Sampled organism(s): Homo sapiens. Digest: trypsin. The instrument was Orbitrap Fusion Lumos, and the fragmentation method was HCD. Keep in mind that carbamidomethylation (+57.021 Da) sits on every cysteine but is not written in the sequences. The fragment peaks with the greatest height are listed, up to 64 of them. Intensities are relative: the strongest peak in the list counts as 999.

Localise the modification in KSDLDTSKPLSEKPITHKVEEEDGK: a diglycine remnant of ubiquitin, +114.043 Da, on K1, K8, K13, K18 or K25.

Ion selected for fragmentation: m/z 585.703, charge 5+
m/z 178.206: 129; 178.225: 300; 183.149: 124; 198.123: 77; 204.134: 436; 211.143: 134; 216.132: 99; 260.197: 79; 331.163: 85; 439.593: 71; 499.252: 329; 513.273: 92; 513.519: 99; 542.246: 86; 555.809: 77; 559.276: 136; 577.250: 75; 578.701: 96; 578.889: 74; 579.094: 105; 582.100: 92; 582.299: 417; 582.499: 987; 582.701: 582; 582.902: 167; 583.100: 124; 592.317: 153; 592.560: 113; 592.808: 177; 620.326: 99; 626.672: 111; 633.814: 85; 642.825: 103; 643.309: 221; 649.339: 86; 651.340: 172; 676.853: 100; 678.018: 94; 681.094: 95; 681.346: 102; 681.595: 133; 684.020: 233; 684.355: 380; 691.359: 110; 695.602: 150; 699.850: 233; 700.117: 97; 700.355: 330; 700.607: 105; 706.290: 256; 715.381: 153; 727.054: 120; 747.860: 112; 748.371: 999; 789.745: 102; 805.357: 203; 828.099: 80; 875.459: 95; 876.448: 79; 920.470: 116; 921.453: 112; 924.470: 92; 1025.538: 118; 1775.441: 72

K18 carries the modification: KSDLDTSKPLSEKPITHK[GG]VEEEDGK. Supporting ion data: y12^3 at 499.252, y11^2 at 699.850 and y12^2 at 748.371. Fit: K18, not K13. The ion evidence from y2 at 204.134, y6 at 706.290 and y7 at 805.357 matches a modified K18 and not a modification on K25. y12^3 at 499.252, y17^3 at 684.020 and y12^2 at 748.371 can be explained by K18 but not by K8.

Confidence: 99%
Interpreted peaks: 748.371 is y12^2, 582.499 is precursor-17^5 iso1, 582.701 is precursor-17^5 iso2, 204.134 is y2, 582.299 is precursor-17^5, 684.355 is y17^3 iso1, 700.355 is y11^2 iso1, 499.252 is y12^3, 706.290 is y6, 699.850 is y11^2, 684.020 is y17^3, 643.309 is y10^2, 805.357 is y7, 651.340 is b12^2, 582.902 is precursor-17^5 iso3, 715.381 is b13^2, 559.276 is b5, 211.143 is int PL, 183.149 is int PL-28, 1025.538 is y17^2, 920.470 is y15^2, 626.672 is b17^3, 642.825 is b12-17^2, 216.132 is b2, 875.459 is b8, 582.100 is precursor-18^5, 542.246 is b5-17, 331.163 is b3, 198.123 is b2-18, 577.250 is y5